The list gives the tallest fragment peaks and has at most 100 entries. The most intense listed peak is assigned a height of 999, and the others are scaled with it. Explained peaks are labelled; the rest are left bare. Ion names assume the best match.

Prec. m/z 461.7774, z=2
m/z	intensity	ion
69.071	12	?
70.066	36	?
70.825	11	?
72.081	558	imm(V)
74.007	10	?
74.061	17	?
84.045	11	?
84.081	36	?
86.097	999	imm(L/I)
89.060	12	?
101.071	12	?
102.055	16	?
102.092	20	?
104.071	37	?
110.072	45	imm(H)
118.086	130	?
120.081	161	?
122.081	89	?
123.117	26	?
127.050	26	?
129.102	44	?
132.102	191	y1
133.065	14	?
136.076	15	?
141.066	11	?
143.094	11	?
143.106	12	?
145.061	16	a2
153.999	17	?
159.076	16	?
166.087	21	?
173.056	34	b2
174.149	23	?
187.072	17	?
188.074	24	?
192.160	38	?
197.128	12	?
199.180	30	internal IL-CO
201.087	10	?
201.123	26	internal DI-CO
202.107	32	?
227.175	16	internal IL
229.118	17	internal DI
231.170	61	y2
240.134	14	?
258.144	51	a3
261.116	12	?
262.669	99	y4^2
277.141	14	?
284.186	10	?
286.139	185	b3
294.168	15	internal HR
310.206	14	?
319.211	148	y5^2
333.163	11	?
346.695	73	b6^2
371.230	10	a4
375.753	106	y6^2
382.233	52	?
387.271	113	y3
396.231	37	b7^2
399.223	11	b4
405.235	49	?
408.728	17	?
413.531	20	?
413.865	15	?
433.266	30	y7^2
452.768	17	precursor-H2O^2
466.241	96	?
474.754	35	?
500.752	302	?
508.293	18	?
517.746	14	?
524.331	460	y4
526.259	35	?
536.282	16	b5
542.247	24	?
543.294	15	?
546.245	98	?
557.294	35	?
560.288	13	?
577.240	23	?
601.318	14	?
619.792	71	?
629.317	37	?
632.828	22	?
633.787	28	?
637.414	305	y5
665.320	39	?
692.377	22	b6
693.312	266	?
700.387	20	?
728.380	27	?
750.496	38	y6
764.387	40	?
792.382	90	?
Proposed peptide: GDILHRVL [0.99]
PTMs: none; Elemental formula: C41H71N13O11; Theoretical neutral mass: 921.5396 Da; Bond coverage: 7 of 7; Protein: Protein RRP5 homolog (PDCD11, Q14690); Position in protein: 686-693; Organism: Homo sapiens; Order not fixed by the main ion series: none

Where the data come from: Taxon: Homo sapiens. Experimental condition: strain: HMy2.C1R transfected with HLA-B*40:02; material: B lymphoblastoid cells; extract: HLA class I-bound peptides (W6/32 immunoaffinity, acid elution). Enzyme: none (no digestion step). Instrument: Q Exactive, HCD.